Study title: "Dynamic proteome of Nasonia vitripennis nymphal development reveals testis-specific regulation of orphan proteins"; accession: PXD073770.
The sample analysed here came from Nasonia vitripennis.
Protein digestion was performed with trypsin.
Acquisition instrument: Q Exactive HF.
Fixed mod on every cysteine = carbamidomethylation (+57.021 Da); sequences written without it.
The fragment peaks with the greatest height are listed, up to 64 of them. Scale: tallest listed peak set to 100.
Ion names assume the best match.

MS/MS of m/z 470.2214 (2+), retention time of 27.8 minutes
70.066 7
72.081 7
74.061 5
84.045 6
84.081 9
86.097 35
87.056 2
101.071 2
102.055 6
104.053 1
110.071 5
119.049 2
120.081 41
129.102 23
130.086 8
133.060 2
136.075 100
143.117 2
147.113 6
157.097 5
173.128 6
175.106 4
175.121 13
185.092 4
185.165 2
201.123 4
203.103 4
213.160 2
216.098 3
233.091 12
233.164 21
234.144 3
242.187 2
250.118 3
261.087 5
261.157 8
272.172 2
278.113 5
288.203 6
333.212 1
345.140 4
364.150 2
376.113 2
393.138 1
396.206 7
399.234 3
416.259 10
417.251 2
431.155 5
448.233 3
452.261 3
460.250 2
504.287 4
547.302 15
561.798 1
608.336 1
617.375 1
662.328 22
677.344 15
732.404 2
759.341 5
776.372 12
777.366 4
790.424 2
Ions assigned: y1 +R = 175.121, y2 +I = 288.203, y3 +Q = 416.259, y4 +M = 547.302, y5 +D = 662.328, y6 +N = 776.372, b2 +YN = 278.113, b3 +D = 393.138, y3-NH3 = 399.234, y6-NH3 = 759.341, b2-NH3 = 261.087, b3-NH3 = 376.113, a2 = 250.118, imm. Q-NH3 = 84.045, imm. L/I = 86.097, imm. N = 87.056, imm. Q = 101.071, imm. M = 104.053, imm. Y = 136.075
Leading candidate: YNDMQIR
Estimated probability: 0.99
Elemental formula: C39H62N12O13S; Precursor error: +0.3 ppm; Share of listed intensity explained: 49%; Backbone bonds with an ion: 6 of 6; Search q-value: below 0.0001; From protein: Eukaryotic translation initiation factor 3 subunit A (100116055, A0A7M7GFH7); Precursor neutral mass: 938.428 Da; Residues the ladder does not order: none